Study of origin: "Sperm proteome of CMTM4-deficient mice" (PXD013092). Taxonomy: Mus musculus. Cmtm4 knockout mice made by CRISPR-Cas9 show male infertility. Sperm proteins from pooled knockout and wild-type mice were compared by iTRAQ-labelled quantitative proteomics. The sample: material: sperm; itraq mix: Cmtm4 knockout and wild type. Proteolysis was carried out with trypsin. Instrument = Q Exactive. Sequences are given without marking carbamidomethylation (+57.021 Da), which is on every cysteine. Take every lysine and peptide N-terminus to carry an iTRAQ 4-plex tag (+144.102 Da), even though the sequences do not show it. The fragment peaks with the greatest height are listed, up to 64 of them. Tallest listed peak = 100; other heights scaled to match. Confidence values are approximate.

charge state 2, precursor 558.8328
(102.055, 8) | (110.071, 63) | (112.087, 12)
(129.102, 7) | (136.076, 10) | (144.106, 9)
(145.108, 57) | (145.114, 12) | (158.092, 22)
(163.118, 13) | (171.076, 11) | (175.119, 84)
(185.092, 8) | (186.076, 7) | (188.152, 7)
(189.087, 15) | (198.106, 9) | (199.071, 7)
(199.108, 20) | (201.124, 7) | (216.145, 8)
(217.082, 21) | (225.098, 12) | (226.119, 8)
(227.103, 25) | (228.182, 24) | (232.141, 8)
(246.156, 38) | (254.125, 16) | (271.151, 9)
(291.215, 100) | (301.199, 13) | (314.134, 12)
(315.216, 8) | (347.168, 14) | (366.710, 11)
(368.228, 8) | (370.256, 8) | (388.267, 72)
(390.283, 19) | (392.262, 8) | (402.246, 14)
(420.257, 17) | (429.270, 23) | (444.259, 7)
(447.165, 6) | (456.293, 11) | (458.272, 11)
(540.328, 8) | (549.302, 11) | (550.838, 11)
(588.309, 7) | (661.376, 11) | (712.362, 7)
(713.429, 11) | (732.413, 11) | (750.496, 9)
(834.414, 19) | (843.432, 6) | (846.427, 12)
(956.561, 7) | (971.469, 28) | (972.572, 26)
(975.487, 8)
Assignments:
m/z 175.119: y1 +R
m/z 456.293: y4 +APL
m/z 429.270: y6++ +KE
m/z 661.376: b3 +DKE
m/z 732.413: b4 +A
m/z 366.710: b4++
m/z 158.092: y1-NH3
m/z 368.228: y3-NH3
m/z 232.141: a1
m/z 102.055: E immonium
m/z 112.087: R-NH3 immonium
m/z 145.108: whole tag
Assignment: DKEAPLR, probability 90%
Elemental formula: C43[13C]6H85N13[15N]2O14
Error: -2.9 ppm
Bonds covered: 4 of 6
From protein: Tektin-4 (Tekt4, Q149S1)
Protein positions: 345-351
Precursor neutral mass: 1115.651 Da
Order taken from the database: K2-E3, P5-L6